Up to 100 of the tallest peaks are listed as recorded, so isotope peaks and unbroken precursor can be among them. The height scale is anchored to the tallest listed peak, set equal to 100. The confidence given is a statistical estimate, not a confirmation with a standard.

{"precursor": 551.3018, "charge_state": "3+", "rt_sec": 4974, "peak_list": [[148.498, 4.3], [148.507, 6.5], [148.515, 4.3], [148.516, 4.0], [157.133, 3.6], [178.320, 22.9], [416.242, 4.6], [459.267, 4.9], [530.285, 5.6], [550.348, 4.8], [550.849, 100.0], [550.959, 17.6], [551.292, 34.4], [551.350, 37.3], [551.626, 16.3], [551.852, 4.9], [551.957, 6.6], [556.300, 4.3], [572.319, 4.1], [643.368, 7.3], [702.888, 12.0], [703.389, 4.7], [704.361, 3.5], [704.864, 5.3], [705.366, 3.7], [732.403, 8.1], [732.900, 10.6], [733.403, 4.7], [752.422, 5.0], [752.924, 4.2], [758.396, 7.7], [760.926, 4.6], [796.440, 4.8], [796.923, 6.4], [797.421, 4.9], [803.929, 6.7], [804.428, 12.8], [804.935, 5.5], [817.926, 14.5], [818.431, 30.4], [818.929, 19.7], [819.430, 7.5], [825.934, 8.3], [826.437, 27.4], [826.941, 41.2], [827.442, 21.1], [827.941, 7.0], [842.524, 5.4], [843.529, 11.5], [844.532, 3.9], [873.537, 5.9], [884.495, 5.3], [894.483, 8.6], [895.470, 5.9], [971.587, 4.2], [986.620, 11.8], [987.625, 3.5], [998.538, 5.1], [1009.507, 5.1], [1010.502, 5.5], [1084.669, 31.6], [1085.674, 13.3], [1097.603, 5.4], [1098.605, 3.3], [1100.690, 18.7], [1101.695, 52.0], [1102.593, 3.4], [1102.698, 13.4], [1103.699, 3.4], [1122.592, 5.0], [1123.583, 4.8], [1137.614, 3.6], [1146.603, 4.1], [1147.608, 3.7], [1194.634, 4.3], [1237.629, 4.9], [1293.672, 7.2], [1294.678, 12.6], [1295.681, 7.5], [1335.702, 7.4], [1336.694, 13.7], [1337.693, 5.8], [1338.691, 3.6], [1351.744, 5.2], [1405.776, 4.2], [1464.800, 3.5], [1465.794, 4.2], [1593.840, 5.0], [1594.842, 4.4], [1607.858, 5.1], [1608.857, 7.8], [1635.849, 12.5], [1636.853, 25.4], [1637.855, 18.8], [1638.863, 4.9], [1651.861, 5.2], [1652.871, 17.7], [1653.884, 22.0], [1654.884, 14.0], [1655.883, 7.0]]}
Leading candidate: DAVRGSPAINVAVHVF (confidence 0.99)
PTMs: none; Mass error: -0.4 ppm; Intensity explained: 7%; Cleavages seen: 8 of 15; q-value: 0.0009; Protein: Transthyretin (TTR, P02766); Residues whose order the peaks leave open: A2-R4, S6-I9, A12-H14
Ions assigned: 459.267 = c_4; 556.300 = z_5; 572.319 = y_5; 702.888 = c_14^2; 703.389 = c_14^2 iso1; 752.422 = c_15^2; 752.924 = c_15^2 iso1; 760.926 = z_15^2; 884.495 = c_9; 998.538 = c_10; 1097.603 = c_11; 1098.605 = c_11 iso1; 1137.614 = z_11; 1194.634 = z_12; 1351.744 = z_13+H

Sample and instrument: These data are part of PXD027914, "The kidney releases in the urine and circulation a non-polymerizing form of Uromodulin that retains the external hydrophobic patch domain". The sample was prepared from Homo sapiens. Experimental condition: method: Orbitrap Fusion Lumos, chymotrypsin digest, EThcD. The enzyme used for digestion was chymotrypsin. Precursors were fragmented using EThcD.